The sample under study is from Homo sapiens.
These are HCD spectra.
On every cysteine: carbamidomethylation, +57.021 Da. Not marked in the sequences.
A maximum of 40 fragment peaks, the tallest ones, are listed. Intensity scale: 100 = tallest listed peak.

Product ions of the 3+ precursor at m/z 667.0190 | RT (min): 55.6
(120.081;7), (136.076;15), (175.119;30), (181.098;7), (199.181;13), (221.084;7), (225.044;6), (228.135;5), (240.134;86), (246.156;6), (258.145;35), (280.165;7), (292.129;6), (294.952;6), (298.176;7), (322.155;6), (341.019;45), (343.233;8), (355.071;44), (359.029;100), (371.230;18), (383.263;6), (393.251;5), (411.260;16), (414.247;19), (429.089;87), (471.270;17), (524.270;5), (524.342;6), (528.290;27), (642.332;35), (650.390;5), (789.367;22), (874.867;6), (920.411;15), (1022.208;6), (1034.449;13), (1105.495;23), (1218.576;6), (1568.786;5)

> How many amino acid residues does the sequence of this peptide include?
The peptide is 20 residues long.

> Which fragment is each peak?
{"175.119": "y1", "240.134": "b3-H2O", "246.156": "y2", "258.145": "b3", "280.165": "PTV-H2O internal", "298.176": "PTV internal", "343.233": "a4", "371.230": "b4", "411.260": "SILP internal", "414.247": "y4", "471.270": "y5", "524.342": "PTVIL internal", "528.290": "y6", "642.332": "y7", "650.390": "b7-H2O", "789.367": "y8", "920.411": "y9", "1034.449": "y10", "1105.495": "y11", "1218.576": "y12", "1568.786": "b16-NH3"}

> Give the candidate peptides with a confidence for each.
{"GSILPTVILANMM[Oxidation]NGGPAAR": "99%"}

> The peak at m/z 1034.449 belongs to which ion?
mz=1034.449; ion=y10; description=the last 10 residues (NMMNGGPAAR), charge 1+

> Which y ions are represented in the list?
y1, y2, y4, y5, y6, y7, y8, y9, y10, y11 and y12.